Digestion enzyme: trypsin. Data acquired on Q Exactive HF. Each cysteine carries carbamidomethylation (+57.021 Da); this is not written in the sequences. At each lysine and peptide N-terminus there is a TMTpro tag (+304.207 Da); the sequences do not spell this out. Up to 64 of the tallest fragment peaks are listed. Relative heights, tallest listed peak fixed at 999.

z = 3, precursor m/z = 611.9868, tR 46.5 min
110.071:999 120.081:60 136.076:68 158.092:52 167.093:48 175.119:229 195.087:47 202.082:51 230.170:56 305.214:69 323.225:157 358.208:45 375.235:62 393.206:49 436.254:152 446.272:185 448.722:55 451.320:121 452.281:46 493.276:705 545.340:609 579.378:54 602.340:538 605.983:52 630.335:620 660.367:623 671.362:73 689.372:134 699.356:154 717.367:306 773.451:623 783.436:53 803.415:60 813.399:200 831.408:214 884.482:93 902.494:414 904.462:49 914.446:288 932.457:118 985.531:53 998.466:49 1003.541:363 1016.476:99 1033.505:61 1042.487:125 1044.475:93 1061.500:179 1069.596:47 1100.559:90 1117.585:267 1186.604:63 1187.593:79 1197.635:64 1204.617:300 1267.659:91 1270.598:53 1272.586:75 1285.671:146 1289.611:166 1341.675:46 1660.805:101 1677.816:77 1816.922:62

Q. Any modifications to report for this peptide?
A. Modifications to report: none.

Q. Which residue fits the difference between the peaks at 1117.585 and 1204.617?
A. Gap 87.032: serine (S), residue mass 87.032.

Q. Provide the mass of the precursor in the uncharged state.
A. 1832.939 Da, the result of (m/z minus 1.00728) times 3.

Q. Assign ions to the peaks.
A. 110.071 -> Imm-H, 158.092 -> y1-NH3, 167.093 -> int GH-CO, 175.119 -> y1, 195.087 -> int GH, 202.082 -> int SN, 305.214 -> whole tag, 358.208 -> y3-NH3, 375.235 -> y3, 436.254 -> b1, 446.272 -> y4, 493.276 -> b2, 545.340 -> y5, 602.340 -> a3, 605.983 -> precursor-H2O 3+, 630.335 -> b3, 660.367 -> y6, 689.372 -> a4, 699.356 -> b4-H2O, 717.367 -> b4, 773.451 -> y7, 803.415 -> a5, 813.399 -> b5-H2O, 831.408 -> b5, 884.482 -> y8-H2O, 902.494 -> y8, 904.462 -> a6, 914.446 -> b6-H2O, 932.457 -> b6, 985.531 -> y9-H2O, 1003.541 -> y9, 1033.505 -> a7, 1044.475 -> b7-NH3, 1061.500 -> b7, 1100.559 -> y10-NH3, 1117.585 -> y10, 1186.604 -> y11-H2O, 1187.593 -> y11-NH3, 1204.617 -> y11, 1272.586 -> b9-NH3, 1289.611 -> b9, 1341.675 -> y12

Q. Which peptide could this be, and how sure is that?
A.
1. MGHSNTEIDVASLR	99%

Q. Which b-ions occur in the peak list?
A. b1, b2, b3, b4, b5, b6, b7 and b9.